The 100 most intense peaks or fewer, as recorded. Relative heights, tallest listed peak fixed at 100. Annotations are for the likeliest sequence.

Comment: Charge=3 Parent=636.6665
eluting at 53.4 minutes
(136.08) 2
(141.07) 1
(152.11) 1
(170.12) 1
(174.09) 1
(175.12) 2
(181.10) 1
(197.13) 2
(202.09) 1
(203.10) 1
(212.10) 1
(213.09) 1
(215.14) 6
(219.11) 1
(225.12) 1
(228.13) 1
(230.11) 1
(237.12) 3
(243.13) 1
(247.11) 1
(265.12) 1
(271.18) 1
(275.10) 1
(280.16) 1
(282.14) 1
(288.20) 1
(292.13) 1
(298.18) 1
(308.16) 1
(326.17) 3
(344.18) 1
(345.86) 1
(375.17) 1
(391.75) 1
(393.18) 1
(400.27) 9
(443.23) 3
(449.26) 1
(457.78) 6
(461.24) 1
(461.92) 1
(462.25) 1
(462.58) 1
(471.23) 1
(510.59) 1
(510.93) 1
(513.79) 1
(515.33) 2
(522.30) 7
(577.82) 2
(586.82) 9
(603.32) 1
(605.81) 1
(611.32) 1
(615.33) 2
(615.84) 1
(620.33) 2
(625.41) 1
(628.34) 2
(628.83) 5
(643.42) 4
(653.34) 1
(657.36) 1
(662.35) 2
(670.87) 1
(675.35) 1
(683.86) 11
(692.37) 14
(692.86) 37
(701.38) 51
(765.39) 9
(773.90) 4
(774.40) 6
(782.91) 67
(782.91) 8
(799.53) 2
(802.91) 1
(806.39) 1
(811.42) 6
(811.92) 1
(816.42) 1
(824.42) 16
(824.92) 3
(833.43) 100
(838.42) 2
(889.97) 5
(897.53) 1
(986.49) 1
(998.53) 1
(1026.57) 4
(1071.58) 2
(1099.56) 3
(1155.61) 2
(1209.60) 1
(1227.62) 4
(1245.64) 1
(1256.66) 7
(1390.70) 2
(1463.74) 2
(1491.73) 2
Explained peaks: 136.08 = imm. Y, 175.12 = y1, 212.10 = internal QT-H2O, 215.14 = a2, 225.12 = b2-H2O, 228.13 = internal NI, 230.11 = internal QT, 237.12 = internal TY-CO, 243.13 = b2, 247.11 = internal TY-H2O, 265.12 = internal TY, 271.18 = y2-NH3, 288.20 = y2, 292.13 = internal YQ, 326.17 = b3-H2O, 344.18 = b3, 391.75 = y6-NH3 2+, 393.18 = internal TYQ, 400.27 = y6 2+, 449.26 = y7-NH3 2+, 457.78 = y7 2+, 513.79 = y8-NH3 2+, 515.33 = y4, 522.30 = y8 2+, 577.82 = y9-H2O 2+, 586.82 = y9 2+, 628.34 = y10-H2O 2+, 628.83 = y10-NH3 2+, 643.42 = y5, 692.37 = y11-H2O 2+, 692.86 = y11-NH3 2+, 701.38 = y11 2+, 773.90 = y12-H2O 2+, 774.40 = y12-NH3 2+, 782.91 = y12 2+, 799.53 = y6, 824.42 = y13-H2O 2+, 824.92 = y13-H2O 2+ iso1, 833.43 = y13 2+, 889.97 = y14 2+, 897.53 = y7-NH3, 1026.57 = y8-NH3, 1155.61 = y9-NH3, 1256.66 = y10-NH3
First choice: ELTYQTEEDRKNILR (confidence 0.50); else ELTYQTEEDRKNLLR (confidence 0.50)
Leucine and isoleucine cannot be told apart here.
Measured neutral mass: 1906.978 Da

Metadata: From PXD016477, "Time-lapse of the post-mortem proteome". Source species: Mus musculus. Sample conditions: strain: CBB6F1; material: mandible (dentary); genotype: wild type; treatment: post-mortem at 21 °C; time: 24 h post-mortem. Cleaved with trypsin. For these measurements the instrument was Q Exactive.